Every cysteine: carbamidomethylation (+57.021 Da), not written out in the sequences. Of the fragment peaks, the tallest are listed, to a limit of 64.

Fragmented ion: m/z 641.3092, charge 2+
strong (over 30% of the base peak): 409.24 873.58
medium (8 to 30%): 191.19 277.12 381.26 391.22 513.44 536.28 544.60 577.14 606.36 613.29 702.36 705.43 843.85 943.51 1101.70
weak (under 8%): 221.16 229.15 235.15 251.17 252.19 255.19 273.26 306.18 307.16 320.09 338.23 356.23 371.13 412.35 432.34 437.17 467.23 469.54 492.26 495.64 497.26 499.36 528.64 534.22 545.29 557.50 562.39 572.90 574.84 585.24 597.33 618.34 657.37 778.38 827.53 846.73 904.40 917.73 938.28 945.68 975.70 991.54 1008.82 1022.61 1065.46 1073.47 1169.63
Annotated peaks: 432.34 -> y4; 618.34 -> y6; 705.43 -> y7; 873.58 -> y9; 338.23 -> b3; 409.24 -> b4; 320.09 -> b3-H2O; 391.22 -> b4-H2O; 381.26 -> a4
Ranking:
#1 SSYAPASDASAVR	very strong
Formula: C53H84N16O21
Calculated monoisotopic mass: 1280.5997 Da
Precursor error: +3.2 ppm
Cleavages seen: 5 of 12
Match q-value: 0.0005
Measured neutral mass: 1280.604 Da

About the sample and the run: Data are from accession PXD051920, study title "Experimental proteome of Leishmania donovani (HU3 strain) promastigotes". Sampled organism(s): Leishmania donovani. Conditions of this sample: strain: HU3; material: promastigote cells; time: mid-logarithmic growth phase; medium: RPMI with 10% fetal bovine serum and hemin. Proteins were proteolysed with trypsin. The instrument was LTQ Orbitrap Velos. Fragment m/z values are accurate only to about 0.5.